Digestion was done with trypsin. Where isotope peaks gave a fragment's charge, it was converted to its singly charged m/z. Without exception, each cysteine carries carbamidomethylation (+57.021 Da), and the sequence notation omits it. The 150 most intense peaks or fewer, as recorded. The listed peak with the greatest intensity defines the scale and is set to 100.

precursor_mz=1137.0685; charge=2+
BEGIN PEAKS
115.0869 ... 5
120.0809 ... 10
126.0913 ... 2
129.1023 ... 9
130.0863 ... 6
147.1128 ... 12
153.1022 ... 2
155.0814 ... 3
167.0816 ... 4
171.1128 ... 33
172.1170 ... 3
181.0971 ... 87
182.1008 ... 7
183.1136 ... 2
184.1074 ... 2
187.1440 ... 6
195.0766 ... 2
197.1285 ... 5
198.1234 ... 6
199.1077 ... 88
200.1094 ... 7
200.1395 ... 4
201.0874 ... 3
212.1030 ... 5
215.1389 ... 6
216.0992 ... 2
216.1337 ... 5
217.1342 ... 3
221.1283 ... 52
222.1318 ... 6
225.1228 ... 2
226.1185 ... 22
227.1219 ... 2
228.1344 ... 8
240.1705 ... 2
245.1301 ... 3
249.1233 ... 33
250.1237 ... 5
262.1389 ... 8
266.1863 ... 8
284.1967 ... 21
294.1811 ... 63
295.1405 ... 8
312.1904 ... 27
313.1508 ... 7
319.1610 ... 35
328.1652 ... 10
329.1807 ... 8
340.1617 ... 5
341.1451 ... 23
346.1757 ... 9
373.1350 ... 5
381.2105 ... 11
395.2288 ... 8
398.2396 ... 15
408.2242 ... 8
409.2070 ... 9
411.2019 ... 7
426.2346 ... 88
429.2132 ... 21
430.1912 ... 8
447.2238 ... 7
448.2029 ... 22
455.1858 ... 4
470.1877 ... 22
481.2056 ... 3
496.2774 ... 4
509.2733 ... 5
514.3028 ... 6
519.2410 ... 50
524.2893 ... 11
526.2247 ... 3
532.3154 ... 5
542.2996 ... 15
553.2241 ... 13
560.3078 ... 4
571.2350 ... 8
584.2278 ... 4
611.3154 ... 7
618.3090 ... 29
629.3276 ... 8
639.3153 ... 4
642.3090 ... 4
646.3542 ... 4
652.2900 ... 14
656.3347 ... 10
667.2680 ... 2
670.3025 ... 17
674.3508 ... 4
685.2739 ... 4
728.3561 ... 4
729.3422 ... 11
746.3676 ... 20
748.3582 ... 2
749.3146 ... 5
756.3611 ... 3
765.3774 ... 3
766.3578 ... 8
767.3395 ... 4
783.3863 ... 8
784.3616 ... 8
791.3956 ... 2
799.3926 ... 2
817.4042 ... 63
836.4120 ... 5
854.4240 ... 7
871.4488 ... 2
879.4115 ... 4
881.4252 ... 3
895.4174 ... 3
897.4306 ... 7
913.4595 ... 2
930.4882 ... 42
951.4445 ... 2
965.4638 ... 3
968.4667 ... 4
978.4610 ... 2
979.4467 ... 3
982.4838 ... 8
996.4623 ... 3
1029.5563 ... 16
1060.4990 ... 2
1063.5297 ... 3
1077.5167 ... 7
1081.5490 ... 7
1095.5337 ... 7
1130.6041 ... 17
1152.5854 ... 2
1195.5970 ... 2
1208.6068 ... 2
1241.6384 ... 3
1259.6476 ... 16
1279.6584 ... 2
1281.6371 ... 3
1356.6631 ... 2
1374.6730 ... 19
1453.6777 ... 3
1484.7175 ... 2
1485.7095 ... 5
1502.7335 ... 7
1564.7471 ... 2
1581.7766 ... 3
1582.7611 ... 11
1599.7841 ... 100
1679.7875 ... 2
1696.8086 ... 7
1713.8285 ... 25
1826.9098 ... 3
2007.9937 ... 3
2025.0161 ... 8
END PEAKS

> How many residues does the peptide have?
A total of 21 residues.

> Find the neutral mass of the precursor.
Neutral mass: 2272.122 Da; formula: (m/z − 1.00728) × 2.

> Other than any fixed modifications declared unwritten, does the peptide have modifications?
No, none.

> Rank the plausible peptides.
TFPTINPQDETVIAQVAEGDK (firm, 99%)

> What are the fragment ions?
ion	m/z
y1	147.1128
y2	262.1389
y3	319.1610
y4	448.2029
y5	519.2410
y6	618.3090
y7	746.3676
y8	817.4042
y9	930.4882
y10	1029.5563
y11	1130.6041
y12	1259.6476
y13	1374.6730
y14	1502.7335
y15	1599.7841
y16	1713.8285
y17	1826.9098
y19	2025.0161
b2	249.1233
b3	346.1757
b4	447.2238
b5	560.3078
b6	674.3508
y1-H2O	129.1023
y1-NH3	130.0863
y4-H2O	430.1912
y7-H2O	728.3561
y7-NH3	729.3422
y8-H2O	799.3926
y9-NH3	913.4595
y12-H2O	1241.6384
y13-H2O	1356.6631
y14-H2O	1484.7175
y14-NH3	1485.7095
y15-H2O	1581.7766
y15-NH3	1582.7611
y15-H2O 2+	791.3956
y16-NH3	1696.8086
y19-NH3	2007.9937
b3-H2O	328.1652
b4-H2O	429.2132
b5-H2O	542.2996
b6-H2O	656.3347
a2	221.1283
a5	532.3154
a6	646.3542
int(VA)	171.1128
int(PT-H2O)	181.0971
int(NP-CO)	184.1074
int(TI-CO)	187.1440
int(TI-H2O)	197.1285
int(PQ-CO)	198.1234
int(PT)	199.1077
int(IN-CO)	200.1395
int(AE)	201.0874
int(NP)	212.1030
int(TI)	215.1389
int(FP-CO)	217.1342
int(PQ)	226.1185
int(IN)	228.1344
int(FP)	245.1301
int(VIA)	284.1967
int(PTI-H2O)	294.1811
int(PTI)	312.1904
int(TIN)	329.1807
int(NPQ)	340.1617
int(PQD)	341.1451
int(QDE)	373.1350
int(PTIN)	426.2346
int(NPQD)	455.1858
int(PQDE)	470.1877
int(PQDET)	571.2350
int(PQDETV)	670.3025
imm. F	120.0809
int(VA) isotope	172.1170
int(PT-H2O) isotope	182.1008
int(PT) isotope	200.1094
a2 isotope	222.1318
int(PQ) isotope	227.1219

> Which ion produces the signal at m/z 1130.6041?
For m/z 1130.6041, the assignment is y11: the last 11 residues (TVIAQVAEGDK), charge 1+.

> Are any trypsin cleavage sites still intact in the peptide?
Zero missed sites.

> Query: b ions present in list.
b2, b3, b4, b5 and b6.